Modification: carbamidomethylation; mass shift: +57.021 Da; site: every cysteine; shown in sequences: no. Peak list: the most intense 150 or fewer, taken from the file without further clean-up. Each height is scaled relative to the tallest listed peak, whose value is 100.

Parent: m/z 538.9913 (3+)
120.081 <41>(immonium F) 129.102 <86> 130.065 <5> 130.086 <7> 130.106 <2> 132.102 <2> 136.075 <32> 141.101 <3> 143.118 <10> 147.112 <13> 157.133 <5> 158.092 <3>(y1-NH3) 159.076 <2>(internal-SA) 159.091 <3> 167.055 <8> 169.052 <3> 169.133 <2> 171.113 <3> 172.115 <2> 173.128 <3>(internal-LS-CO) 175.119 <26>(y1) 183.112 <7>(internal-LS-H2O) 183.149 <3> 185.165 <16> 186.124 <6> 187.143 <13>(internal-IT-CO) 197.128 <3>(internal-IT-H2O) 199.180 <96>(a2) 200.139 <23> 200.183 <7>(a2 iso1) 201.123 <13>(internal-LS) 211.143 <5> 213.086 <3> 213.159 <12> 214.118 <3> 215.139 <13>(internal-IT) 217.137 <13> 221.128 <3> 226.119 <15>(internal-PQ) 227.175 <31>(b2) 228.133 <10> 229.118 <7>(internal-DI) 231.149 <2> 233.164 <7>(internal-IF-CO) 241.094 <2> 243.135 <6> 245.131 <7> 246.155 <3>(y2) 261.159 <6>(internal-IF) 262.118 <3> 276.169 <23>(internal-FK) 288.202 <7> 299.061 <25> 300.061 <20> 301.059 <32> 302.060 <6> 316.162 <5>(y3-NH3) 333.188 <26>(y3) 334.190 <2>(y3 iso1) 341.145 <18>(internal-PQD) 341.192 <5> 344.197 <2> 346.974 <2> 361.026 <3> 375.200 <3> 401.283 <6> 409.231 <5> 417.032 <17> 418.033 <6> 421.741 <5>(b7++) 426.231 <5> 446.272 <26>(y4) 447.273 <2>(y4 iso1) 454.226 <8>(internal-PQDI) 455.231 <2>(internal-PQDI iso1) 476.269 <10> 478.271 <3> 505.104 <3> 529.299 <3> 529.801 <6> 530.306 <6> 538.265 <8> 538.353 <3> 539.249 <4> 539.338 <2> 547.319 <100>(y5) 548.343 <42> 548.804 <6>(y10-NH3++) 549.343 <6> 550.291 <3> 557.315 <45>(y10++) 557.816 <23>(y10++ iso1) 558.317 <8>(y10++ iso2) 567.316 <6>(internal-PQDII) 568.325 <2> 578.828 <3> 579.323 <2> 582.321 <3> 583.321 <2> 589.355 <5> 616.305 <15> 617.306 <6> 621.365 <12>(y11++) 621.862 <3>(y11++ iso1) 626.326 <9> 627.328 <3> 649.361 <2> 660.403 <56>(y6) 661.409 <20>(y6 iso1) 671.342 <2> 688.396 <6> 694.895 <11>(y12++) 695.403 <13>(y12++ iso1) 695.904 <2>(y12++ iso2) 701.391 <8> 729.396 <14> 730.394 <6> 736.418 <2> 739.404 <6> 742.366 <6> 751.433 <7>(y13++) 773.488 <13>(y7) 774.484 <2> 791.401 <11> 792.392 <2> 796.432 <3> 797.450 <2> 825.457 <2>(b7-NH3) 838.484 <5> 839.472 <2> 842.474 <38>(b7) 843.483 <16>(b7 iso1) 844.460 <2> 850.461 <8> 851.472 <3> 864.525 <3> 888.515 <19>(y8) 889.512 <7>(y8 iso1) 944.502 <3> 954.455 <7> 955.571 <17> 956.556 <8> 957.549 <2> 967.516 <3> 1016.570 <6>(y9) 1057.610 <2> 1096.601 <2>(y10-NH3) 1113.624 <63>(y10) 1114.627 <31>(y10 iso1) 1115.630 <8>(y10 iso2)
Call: LIFKPQDIITLSAR
Assignment confidence: 99%
Cleavages seen: 13 of 13

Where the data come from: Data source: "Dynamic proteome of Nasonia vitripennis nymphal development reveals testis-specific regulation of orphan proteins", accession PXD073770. The sample under study is from Nasonia vitripennis. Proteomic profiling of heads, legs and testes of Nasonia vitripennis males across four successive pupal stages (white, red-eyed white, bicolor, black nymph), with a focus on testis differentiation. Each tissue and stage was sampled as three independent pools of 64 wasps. The digestion used trypsin. The mass spectrometer was Q Exactive HF.